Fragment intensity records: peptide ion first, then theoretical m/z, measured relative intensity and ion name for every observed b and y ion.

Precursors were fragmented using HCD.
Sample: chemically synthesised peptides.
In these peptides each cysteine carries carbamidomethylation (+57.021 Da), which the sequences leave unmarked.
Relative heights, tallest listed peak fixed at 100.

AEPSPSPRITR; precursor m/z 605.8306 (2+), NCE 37
175.119(15) "y1"
201.087(7) "b2"
276.167(2) "y2"
298.140(1) "b3"
321.706(2) "y5^2"
385.172(1) "b4"
389.251(2) "y3"
413.748(13) "y7^2"
457.264(4) "y8^2"
505.791(100) "y9^2"
570.312(3) "y10^2"
642.405(2) "y5"
729.437(1) "y6"
822.410(1) "b8"
826.489(7) "y7"
913.521(3) "y8"
1010.574(6) "y9"
1036.542(2) "b10"

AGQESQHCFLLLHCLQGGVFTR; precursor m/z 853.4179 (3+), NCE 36
129.066(7) "b2"
175.119(30) "y1"
257.124(11) "b3"
587.793(20) "y10^2"
636.346(43) "y6"
761.367(7) "b13^2"
764.405(34) "y7"
877.489(50) "y8"
979.498(17) "y16^2"
1037.520(100) "y9"
1045.416(10) "b9"
1158.500(27) "b10"
1174.579(43) "y10"
1271.584(24) "b11"
1287.663(25) "y11"
1384.668(17) "b12"
1400.747(11) "y12"

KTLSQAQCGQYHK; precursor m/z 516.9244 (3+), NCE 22
147.113(13) "y1"
315.184(15) "b6^2"
379.214(13) "b7^2"
396.677(14) "y6^2"
558.325(13) "b5"
603.770(16) "y10^2"
629.362(15) "b6"
632.315(37) "y5"
633.301(15) "b11^2"
660.312(48) "y11^2"
701.830(24) "b12^2"
710.836(100) "y12^2"
792.346(26) "y6"